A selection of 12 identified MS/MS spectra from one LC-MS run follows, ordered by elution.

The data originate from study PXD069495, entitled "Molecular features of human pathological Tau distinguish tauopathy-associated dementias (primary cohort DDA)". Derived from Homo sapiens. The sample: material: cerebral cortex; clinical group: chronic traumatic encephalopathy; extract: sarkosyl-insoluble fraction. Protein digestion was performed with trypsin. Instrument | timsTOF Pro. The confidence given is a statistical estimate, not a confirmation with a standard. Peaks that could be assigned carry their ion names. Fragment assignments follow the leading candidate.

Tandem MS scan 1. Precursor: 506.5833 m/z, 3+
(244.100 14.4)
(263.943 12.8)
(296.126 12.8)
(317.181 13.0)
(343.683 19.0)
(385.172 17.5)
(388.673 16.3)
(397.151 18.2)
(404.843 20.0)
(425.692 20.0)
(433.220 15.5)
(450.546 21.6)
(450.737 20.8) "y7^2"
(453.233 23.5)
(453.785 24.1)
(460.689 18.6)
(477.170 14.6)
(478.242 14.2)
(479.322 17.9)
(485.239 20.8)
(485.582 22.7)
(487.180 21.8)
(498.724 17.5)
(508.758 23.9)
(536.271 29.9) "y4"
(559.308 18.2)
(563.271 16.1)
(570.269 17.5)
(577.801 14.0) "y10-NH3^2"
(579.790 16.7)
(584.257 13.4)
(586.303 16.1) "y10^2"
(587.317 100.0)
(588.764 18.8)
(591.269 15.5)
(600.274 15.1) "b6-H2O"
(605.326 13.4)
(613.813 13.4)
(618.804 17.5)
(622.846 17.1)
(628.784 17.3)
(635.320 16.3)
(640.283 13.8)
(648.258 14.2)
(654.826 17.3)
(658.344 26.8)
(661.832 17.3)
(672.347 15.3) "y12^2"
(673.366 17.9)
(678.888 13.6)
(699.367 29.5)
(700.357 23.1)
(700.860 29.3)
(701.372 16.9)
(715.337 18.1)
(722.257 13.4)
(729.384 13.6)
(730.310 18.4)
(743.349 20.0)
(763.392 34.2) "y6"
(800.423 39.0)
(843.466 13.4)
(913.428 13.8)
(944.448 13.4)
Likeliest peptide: C[Propionamide]TAGTLHNLSHHR
Est. probability: 0.90
Not ruled out: none in contention
Calculated mass: 1516.7317 Da
Taxon: Homo sapiens
Order not shown by the fragments: T2-A3, G4-L6, N8-L9, S10-R13

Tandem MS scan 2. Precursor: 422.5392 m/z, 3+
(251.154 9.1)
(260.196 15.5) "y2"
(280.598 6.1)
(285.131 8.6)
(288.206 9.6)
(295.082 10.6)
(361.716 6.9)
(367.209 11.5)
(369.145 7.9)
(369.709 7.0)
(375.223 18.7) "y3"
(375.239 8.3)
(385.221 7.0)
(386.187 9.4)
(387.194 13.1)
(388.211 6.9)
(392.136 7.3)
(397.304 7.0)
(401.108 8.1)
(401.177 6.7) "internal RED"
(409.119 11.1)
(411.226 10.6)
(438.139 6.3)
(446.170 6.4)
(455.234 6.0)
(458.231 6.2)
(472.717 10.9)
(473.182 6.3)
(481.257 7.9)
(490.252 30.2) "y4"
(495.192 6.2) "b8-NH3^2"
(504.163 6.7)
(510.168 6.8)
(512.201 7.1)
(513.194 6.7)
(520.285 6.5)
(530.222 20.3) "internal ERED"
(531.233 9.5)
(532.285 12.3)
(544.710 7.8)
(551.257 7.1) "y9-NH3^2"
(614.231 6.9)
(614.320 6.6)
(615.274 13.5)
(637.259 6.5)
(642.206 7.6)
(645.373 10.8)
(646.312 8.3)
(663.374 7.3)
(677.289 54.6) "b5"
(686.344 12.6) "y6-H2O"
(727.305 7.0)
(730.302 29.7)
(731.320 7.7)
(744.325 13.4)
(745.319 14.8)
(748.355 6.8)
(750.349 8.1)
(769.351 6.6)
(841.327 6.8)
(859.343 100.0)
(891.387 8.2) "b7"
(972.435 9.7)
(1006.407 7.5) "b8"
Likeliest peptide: FEREDVDDIK
Est. probability: 0.90
Not ruled out: none in contention
Calculated mass: 1264.5935 Da
Taxon: Homo sapiens
Order not shown by the fragments: F1-D5, I9-K10

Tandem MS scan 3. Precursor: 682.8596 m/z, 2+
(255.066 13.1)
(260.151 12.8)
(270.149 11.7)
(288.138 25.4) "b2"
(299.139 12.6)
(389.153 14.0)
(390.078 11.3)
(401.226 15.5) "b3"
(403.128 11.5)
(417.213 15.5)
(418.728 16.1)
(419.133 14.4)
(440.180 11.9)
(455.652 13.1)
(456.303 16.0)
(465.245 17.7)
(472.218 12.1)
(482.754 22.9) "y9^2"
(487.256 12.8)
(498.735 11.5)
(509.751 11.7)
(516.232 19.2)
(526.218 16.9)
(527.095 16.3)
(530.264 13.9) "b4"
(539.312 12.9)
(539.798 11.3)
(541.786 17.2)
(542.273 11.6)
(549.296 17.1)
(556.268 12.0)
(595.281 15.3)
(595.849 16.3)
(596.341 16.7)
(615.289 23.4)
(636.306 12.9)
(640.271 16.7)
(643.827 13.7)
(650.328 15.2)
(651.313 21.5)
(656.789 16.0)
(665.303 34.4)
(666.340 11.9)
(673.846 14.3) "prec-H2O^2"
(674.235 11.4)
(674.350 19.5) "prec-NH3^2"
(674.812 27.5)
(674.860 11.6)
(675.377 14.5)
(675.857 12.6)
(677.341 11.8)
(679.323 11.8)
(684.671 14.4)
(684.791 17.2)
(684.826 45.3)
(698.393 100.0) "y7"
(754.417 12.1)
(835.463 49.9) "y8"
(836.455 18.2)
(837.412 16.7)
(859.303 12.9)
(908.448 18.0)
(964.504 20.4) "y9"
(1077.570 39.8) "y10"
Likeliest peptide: C[Propionamide]LLEHGANPALR
Est. probability: 0.90
Not ruled out: none in contention
Calculated mass: 1363.7031 Da
Taxon: Homo sapiens
Order not shown by the fragments: C1-L2, G6-R12

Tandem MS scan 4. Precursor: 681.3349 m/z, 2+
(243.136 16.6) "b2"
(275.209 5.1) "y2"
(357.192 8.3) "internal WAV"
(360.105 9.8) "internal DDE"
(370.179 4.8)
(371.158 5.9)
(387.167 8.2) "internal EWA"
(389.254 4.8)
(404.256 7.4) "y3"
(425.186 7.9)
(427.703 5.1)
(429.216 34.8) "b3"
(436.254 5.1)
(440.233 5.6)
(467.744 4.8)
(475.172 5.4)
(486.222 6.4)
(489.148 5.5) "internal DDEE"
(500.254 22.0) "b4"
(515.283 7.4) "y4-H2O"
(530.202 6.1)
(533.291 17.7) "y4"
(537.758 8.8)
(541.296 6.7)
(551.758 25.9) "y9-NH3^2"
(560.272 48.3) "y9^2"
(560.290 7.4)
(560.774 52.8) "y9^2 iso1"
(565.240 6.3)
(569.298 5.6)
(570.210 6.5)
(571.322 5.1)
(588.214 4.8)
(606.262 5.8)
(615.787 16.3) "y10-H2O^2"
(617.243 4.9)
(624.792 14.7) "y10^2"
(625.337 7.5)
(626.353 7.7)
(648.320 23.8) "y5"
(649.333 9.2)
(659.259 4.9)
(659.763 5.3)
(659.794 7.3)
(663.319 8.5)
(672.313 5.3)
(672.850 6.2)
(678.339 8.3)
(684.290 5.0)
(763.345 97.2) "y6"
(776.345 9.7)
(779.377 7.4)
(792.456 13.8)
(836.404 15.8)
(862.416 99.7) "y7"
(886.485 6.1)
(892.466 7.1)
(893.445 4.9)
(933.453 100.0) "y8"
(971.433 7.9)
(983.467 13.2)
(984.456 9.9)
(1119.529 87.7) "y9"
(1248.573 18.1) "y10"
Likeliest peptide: LEWAVDDEEKK
Est. probability: 0.99
Not ruled out: none in contention
Calculated mass: 1360.6511 Da
Taxon: Homo sapiens
Order not shown by the fragments: none

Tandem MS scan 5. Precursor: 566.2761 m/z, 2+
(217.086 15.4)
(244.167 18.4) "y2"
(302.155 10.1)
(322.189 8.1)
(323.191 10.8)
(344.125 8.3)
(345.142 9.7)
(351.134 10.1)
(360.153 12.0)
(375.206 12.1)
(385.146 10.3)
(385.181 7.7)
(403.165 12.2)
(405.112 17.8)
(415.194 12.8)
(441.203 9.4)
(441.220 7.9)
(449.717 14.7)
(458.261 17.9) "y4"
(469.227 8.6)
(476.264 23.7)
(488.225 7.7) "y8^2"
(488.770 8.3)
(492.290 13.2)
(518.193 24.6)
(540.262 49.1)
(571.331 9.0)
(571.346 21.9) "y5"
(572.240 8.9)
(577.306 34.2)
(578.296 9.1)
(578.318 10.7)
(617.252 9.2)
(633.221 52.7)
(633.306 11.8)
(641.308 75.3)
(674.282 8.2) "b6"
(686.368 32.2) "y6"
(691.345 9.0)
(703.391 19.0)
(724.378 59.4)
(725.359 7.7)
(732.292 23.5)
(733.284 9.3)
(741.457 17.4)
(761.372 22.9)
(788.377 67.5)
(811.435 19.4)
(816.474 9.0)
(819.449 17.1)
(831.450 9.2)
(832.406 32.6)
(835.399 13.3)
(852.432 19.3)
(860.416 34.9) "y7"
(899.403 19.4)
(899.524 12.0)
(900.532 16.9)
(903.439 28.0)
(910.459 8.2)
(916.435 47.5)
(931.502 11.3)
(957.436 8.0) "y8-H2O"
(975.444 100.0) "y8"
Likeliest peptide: GVDC[Propionamide]DIDVPK
Est. probability: 0.99
Not ruled out: none in contention
Calculated mass: 1130.5278 Da
Taxon: Homo sapiens
Order not shown by the fragments: G1-V2, D7-V8, P9-K10

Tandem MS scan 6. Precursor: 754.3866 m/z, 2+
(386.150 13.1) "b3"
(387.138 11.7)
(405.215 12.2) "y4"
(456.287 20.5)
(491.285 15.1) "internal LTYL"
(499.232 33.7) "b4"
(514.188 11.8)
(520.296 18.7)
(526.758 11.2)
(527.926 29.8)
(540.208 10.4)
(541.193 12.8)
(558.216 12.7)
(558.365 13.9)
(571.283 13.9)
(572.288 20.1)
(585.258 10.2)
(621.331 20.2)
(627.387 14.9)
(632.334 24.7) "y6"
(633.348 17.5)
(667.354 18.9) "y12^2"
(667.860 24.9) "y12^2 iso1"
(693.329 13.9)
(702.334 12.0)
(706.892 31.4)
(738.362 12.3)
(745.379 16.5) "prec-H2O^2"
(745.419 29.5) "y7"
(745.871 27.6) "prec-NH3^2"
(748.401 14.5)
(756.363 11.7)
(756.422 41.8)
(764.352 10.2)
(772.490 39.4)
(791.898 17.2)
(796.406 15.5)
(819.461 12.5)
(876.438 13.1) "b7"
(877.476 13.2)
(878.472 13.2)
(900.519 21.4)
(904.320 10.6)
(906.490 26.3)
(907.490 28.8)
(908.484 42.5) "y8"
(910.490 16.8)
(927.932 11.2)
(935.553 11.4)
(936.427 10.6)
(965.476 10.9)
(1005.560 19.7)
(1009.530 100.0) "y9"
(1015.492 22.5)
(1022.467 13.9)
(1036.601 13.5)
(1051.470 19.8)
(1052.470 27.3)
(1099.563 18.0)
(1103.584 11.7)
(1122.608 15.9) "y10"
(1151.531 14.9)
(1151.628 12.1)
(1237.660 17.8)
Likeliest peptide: C[Propionamide]PNLTYLNLSGNK
Est. probability: 0.99
Not ruled out: none in contention
Calculated mass: 1506.7501 Da
Taxon: Homo sapiens
Order not shown by the fragments: P2-N3, N8-L9, S10-K13

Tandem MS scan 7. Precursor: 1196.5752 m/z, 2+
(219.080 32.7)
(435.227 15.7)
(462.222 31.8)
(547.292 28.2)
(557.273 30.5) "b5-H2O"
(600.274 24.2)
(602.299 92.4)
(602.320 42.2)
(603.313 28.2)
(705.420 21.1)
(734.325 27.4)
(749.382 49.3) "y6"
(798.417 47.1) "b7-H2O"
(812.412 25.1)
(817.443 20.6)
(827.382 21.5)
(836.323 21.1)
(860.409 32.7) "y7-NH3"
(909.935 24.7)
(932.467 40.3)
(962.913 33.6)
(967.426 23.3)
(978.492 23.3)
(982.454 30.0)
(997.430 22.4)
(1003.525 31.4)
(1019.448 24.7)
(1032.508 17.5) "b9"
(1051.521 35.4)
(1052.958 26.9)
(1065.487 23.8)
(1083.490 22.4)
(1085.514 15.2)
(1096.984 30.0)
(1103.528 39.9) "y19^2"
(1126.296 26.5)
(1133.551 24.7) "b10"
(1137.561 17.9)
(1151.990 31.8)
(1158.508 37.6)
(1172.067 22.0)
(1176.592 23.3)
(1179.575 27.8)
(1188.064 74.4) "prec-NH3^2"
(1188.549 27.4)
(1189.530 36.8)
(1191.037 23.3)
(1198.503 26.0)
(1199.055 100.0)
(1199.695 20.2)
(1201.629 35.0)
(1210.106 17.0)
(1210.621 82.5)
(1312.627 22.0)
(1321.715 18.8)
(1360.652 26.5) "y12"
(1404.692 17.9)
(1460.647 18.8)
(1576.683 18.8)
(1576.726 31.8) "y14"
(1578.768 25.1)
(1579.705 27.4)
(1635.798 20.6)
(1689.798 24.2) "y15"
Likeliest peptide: SVC[Propionamide]TLQITDTTGSHQFPAMQR
Est. probability: 0.90
Not ruled out: none in contention
Calculated mass: 2391.1311 Da
Taxon: Homo sapiens
Order not shown by the fragments: S1-V2, C3-Q6, T8-D9, T11-Q15, F16-R21

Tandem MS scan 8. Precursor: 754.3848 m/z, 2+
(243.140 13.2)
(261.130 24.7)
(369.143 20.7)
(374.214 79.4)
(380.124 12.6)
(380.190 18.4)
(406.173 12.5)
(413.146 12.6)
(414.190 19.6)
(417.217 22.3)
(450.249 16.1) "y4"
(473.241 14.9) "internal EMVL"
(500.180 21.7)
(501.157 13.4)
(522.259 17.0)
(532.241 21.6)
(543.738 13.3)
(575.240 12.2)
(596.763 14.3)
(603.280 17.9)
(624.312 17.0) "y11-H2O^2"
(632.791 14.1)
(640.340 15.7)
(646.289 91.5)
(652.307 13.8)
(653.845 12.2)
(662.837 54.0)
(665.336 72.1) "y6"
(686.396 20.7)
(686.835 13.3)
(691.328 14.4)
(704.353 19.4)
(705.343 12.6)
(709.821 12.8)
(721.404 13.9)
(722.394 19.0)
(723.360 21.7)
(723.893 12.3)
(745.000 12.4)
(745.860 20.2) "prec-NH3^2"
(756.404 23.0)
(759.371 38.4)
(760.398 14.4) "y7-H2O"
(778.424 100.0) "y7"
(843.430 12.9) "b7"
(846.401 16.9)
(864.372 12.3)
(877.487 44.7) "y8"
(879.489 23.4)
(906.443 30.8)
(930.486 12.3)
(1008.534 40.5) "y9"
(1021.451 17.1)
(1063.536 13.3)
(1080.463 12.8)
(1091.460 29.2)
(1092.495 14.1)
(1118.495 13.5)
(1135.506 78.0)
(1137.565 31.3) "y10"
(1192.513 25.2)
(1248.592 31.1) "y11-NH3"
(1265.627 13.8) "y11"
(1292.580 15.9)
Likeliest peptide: LEQEMVLSQAFGR
Est. probability: 0.99
Not ruled out: none in contention
Calculated mass: 1506.7501 Da
Taxon: Homo sapiens
Order not shown by the fragments: L1-E2, S8-Q9, A10-R13

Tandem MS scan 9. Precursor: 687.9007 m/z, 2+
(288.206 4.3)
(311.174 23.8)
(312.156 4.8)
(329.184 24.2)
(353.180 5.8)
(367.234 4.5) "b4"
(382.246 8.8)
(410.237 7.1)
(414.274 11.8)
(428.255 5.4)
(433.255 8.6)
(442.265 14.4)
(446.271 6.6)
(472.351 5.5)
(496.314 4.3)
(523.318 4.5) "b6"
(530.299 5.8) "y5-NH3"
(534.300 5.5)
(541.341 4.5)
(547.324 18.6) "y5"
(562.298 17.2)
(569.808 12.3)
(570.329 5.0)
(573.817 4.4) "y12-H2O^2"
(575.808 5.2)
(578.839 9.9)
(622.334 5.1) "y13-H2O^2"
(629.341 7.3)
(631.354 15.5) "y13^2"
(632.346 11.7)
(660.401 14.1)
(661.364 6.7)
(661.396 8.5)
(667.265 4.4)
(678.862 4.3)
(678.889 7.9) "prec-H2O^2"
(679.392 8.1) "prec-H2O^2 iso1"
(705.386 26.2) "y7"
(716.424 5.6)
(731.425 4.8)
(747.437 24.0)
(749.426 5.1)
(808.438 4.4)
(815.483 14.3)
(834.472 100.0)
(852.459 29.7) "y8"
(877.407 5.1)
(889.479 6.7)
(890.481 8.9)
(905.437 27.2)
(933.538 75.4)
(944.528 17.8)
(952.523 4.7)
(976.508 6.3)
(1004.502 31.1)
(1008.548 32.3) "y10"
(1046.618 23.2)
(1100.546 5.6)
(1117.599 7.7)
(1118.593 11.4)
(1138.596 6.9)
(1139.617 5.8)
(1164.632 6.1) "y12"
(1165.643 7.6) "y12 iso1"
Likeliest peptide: LPGVGVFGTSLTAR
Est. probability: 0.90
Not ruled out: none in contention
Calculated mass: 1373.7667 Da
Taxon: Homo sapiens
Order not shown by the fragments: G3-V4, G5-V6, G8-T9, S10-R14

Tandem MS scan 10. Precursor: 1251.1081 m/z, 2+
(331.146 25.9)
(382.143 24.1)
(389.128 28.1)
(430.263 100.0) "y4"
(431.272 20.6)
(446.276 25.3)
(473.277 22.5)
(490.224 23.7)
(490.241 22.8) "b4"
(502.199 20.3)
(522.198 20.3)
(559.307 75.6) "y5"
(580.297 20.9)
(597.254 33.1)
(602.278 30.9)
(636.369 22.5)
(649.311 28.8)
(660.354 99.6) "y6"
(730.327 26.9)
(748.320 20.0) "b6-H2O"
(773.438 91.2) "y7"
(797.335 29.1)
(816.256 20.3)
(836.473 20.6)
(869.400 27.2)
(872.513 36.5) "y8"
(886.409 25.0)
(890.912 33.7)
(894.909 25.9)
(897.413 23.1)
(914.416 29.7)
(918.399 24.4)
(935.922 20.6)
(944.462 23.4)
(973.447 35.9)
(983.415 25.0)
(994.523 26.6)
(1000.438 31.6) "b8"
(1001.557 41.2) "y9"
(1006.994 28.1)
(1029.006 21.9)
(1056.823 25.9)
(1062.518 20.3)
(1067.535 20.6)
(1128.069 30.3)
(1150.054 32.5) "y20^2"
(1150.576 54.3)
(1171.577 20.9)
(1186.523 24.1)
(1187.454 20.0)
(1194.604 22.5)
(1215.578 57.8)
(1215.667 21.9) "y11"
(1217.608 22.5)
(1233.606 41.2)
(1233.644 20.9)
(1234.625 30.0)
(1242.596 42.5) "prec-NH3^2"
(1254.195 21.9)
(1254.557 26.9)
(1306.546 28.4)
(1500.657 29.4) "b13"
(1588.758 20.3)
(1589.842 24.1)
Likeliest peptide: TTC[Propionamide]LEFFSNATDVEVLTEPVSK
Est. probability: 0.90
Not ruled out: none in contention
Calculated mass: 2500.2043 Da
Taxon: Homo sapiens
Order not shown by the fragments: C3-L4, E5-S8, N9-T11, D12-V13, P19-K22

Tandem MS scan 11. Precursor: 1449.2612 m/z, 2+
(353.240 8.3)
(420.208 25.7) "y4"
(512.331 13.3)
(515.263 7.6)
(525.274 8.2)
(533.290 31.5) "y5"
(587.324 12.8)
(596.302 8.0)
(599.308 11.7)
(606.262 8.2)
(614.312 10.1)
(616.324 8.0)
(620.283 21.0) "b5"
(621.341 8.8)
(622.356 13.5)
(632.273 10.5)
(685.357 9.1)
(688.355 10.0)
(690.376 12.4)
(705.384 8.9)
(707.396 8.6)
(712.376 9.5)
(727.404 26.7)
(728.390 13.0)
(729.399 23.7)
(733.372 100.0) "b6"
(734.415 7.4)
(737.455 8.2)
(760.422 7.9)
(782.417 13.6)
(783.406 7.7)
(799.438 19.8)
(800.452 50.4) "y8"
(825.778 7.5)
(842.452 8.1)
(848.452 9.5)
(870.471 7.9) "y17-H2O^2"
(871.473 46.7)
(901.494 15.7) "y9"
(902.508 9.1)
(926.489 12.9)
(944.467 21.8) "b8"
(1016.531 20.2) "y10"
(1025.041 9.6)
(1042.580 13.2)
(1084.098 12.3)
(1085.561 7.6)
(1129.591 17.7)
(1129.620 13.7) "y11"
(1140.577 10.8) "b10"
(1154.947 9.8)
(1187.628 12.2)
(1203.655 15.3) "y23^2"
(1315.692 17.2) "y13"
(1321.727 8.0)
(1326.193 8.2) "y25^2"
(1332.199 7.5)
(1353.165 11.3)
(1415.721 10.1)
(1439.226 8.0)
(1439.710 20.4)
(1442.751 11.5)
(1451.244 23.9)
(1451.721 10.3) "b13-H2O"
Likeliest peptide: FVC[Propionamide]AQLPNPVLESISVIDTPGILSGEK
Est. probability: 0.99
Not ruled out: none in contention
Calculated mass: 2896.5256 Da
Taxon: Homo sapiens
Order not shown by the fragments: F1-V2, C3-A4, P7-N8, P9-V10, L11-I14, S15-V16, P20-I22, S24-K27

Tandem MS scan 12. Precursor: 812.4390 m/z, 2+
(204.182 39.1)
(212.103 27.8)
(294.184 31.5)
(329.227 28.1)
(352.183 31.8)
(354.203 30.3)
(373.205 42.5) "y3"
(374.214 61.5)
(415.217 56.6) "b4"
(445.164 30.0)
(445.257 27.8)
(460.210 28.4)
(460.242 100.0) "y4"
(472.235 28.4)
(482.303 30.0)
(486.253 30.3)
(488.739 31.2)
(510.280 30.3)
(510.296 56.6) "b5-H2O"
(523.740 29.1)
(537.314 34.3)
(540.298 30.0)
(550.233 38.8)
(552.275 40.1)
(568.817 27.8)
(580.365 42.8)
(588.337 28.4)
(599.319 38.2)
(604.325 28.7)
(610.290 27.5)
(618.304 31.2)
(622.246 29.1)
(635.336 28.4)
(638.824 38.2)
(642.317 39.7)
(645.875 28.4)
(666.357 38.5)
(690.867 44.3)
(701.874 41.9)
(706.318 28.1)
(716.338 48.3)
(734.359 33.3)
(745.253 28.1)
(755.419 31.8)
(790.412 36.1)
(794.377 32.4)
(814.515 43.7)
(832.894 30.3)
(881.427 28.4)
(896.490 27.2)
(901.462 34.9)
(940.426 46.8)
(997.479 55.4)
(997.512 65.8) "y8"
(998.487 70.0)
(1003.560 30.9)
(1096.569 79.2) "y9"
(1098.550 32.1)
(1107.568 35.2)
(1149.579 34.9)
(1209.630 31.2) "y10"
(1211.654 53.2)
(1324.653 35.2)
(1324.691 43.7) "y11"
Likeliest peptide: SVLDLVNYFLSPEK
Est. probability: 0.90
Not ruled out: none in contention
Calculated mass: 1622.8556 Da
Taxon: Homo sapiens
Order not shown by the fragments: S1-L3, N7-L10, P12-K14